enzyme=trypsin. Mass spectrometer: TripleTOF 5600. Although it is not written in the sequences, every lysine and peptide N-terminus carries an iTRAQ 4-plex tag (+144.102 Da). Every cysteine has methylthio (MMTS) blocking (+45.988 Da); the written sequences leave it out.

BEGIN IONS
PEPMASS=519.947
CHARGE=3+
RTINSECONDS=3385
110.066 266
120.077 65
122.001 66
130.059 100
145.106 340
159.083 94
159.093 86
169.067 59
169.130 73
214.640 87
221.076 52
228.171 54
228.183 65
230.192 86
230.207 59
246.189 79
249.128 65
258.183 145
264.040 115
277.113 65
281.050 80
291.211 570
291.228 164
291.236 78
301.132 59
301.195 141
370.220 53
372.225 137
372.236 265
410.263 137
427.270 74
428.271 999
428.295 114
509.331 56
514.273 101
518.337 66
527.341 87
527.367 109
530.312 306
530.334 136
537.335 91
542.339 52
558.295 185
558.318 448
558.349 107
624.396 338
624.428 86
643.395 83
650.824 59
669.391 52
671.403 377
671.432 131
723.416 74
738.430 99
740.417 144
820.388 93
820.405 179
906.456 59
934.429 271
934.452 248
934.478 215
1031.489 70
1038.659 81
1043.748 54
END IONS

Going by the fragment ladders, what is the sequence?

The neutral mass is 1556.819 Da for the 3+ precursor at m/z 519.947.

Series: y; read from: C-terminus; start: water plus a proton (19.018):
y1 291.211: +272.193 = K(+144.10)
y2 428.271: +137.060 = H
y3 527.341: +99.070 = V
y4 624.396: +97.055 = P
y5 738.430: +114.034 = N
Mass difference, last y ion to MH+: 819.40 = an open gap

Stepping through the b ions from the N-terminus, beginning from a proton (1.007):
b2 372.236: +371.229 = a gap that fits A + R, or L/I + N, or Q + V, after taking off the terminal +144.10 (order open)
b3 558.318: +186.082 = W
b4 671.403: +113.085 = L/I
b5 820.405: +149.002 = C(+45.99)
b6 934.429: +114.024 = N
b7 1031.489: +97.060 = P
MH+ - H2O - last b ion: 508.33 = an open gap

Combined: [371.229 Da]WLCNPVHK. These steps give only the mass of each gap. L = Leu or Ile.

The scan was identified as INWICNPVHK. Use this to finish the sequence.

[+144.1021]-IN weighs 371.229, for the gap of 371.229.
Calculated mass 1556.820 Da; observed 1556.819 Da.

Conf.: 99%
Identified fragments: 291.211 = y(1) | 428.271 = y(2) | 214.640 = y(2)²⁺ | 527.341 = y(3) | 624.396 = y(4) | 738.430 = y(5) | 650.824 = y(9)²⁺ | 372.236 = b(2) | 558.318 = b(3) | 671.403 = b(4) | 820.405 = b(5) | 934.429 = b(6) | 1031.489 = b(7) | 410.263 = y(2)-H2O | 509.331 = y(3)-H2O | 530.312 = a(3) | 514.273 = parent-NH3³⁺ | 159.093 = immonium W